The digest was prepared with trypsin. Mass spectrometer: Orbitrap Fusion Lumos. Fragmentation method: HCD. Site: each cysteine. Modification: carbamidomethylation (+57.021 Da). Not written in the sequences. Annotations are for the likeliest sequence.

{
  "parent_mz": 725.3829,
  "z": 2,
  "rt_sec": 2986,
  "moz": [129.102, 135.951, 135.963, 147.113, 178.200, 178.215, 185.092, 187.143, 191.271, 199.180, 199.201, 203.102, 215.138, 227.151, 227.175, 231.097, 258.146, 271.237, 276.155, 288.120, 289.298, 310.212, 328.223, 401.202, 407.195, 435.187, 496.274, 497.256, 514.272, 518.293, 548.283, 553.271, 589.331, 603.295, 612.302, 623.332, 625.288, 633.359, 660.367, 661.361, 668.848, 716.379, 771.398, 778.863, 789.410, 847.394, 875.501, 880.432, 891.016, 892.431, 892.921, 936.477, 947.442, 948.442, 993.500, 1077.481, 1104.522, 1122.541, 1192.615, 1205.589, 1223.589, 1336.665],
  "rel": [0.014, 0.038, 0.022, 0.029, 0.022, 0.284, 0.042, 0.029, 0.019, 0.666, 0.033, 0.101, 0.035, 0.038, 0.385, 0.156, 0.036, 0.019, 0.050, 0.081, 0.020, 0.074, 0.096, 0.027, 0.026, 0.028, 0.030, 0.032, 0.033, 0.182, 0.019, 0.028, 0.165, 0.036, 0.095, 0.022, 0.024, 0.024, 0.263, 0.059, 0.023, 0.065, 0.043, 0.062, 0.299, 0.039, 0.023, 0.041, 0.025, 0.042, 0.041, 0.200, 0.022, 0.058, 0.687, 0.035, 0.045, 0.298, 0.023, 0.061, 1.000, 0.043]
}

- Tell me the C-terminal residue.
  Lysine, symbol K.

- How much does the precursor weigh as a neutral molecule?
  1448.751 Da, obtained as 2 × (m/z − 1.00728).

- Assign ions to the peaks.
  y1 +K = 147.113 | y2 +E = 276.155 | y3 +K[GG] = 518.293 | y4 +A = 589.331 | y5 +A = 660.367 | y6 +E = 789.410 | y7 +F = 936.477 | y8 +G = 993.500 | y8 2+ = 497.256 | y9 +E = 1122.541 | y10 +T = 1223.589 | y10 2+ = 612.302 | y11 +I = 1336.665 | b2 +II = 227.175 | b3 +T = 328.223 | b6 +EGF = 661.361 | y1-H2O = 129.102 | y2-H2O = 258.146 | y6-H2O = 771.398 | y9-H2O = 1104.522 | y10-H2O = 1205.589 | y10-H2O 2+ = 603.295 | b3-H2O = 310.212 | b5-H2O = 496.274 | a2 = 199.180 | a6 = 633.359 | parent-H2O 2+ = 716.379 | int IT-CO = 187.143 | int TE-CO = 203.102 | int IT = 215.138 | int TE = 231.097 | int TEG = 288.120 | int ITEG = 401.202 | int TEGF = 435.187

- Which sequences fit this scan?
  IITEGFEAAK[GG]EK
Match probability: 0.99